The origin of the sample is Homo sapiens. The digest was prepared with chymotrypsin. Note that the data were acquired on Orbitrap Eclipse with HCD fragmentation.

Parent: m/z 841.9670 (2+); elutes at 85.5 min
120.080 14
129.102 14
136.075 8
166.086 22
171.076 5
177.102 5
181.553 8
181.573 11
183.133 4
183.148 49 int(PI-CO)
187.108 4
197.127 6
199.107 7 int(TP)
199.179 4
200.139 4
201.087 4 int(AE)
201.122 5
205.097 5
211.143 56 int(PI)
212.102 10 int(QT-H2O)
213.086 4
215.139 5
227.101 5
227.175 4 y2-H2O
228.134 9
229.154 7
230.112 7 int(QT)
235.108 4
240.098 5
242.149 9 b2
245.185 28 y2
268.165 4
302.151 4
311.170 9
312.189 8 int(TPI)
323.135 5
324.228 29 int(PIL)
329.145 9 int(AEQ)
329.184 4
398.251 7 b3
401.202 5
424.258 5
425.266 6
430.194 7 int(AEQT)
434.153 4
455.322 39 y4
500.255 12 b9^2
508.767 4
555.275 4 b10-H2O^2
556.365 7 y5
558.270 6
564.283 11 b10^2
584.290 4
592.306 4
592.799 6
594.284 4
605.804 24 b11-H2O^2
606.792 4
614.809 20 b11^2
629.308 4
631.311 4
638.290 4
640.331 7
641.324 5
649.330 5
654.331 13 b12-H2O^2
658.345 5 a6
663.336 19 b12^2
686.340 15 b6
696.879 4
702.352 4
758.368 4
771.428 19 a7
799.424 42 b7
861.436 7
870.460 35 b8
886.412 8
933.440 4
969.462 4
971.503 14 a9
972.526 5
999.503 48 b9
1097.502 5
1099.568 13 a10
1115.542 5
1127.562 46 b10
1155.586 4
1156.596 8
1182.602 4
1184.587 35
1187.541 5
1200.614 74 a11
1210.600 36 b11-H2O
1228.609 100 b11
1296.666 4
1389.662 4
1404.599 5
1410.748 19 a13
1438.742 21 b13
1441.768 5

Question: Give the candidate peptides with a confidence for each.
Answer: LQRC[Carbamidomethyl]GAIAEQTPILL, almost certain, 99%

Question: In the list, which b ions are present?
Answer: b2, b3, b6, b7, b8, b9, b10, b11, b12 and b13.

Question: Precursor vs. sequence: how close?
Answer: The calculated m/z is 841.9665, so the error is +0.5 ppm.